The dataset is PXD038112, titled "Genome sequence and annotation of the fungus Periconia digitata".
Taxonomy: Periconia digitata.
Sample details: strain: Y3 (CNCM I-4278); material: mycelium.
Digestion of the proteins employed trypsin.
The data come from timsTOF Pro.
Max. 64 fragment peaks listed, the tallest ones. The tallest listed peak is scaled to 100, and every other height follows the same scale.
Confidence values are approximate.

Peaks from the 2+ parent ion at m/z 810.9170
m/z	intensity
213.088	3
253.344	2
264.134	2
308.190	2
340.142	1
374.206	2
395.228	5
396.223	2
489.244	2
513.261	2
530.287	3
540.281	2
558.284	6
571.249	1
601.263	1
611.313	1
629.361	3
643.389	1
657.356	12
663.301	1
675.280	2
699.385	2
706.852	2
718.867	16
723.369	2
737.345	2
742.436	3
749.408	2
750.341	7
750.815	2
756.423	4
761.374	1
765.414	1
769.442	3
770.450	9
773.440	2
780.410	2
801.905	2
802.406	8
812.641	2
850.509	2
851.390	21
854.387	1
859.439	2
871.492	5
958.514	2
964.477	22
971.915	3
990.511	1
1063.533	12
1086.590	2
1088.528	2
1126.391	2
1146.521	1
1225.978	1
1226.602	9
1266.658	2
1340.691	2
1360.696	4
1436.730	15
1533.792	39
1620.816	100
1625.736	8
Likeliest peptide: SPPLYVLTSQC[Carbamidomethyl]LDK
Match confidence: 99%
PTMs: carbamidomethylation on C11
Mass error: -2.1 ppm
Explained intensity: 79%
Cleavages seen: 9 of 13
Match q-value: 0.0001
Protein match: Eukaryotic translation initiation factor 2 subunit alpha (PDIGIT_LOCUS4385, A0A9W4XSN6)
Organism: Periconia digitata
Interpreted peaks: 264.134 b3-H2O, 374.206 internal PLY, 395.228 b4, 540.281 b5-H2O, 558.284 b5, 629.361 a6, 657.356 b6, 663.301 y5, 718.867 y12 2+, 750.341 y6, 770.450 b7, 801.905 p-H2O 2+, 802.406 p-NH3 2+, 851.390 y7, 871.492 b8, 958.514 b9, 964.477 y8, 1063.533 y9, 1086.590 b10, 1226.602 y10, 1436.730 y12, 1533.792 y13, 1620.816 p